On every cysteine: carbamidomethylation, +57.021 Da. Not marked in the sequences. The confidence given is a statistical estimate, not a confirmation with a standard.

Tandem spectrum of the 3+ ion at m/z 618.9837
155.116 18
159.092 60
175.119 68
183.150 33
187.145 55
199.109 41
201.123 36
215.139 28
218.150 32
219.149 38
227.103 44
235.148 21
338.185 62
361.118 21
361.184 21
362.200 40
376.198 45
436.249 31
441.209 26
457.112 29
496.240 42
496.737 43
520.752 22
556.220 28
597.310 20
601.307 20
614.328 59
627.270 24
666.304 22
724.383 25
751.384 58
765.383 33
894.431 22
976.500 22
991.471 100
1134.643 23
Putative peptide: KVEWAHLPEVDDAFAK - confident, 99%
Chemical formula: C86H127N21O25
Calculated monoisotopic mass: 1853.9312 Da
Precursor mass error: -1.0 ppm
Protein match: Trigger factor (tig, Q1LM61)
Position in protein: 251-266
Organism: Cupriavidus metallidurans
Matched peaks: imm W 159.092 | PE-28 internal 199.109 | y(2)-17 201.123 | y(2) 218.150 | PE internal 227.103 | b(6)^2 376.198 | y(4) 436.249 | y(9)^2 496.240 | y(9)^2+i 496.737 | b(5)-17 597.310 | b(5) 614.328 | y(6) 666.304 | b(6) 751.384 | y(7) 765.383 | y(8) 894.431 | y(9) 991.471

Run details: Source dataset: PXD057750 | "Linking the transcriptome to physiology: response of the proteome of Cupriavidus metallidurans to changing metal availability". Sample species: Cupriavidus metallidurans CH34. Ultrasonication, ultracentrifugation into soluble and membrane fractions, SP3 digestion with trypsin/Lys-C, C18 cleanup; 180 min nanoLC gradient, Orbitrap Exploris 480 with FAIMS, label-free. Conditions of this sample: medium: Tris-buffered mineral salt medium with sodium gluconate. The sample was digested using trypsin. The measurements used Orbitrap Exploris 480 as the mass spectrometer and HCD for fragmentation.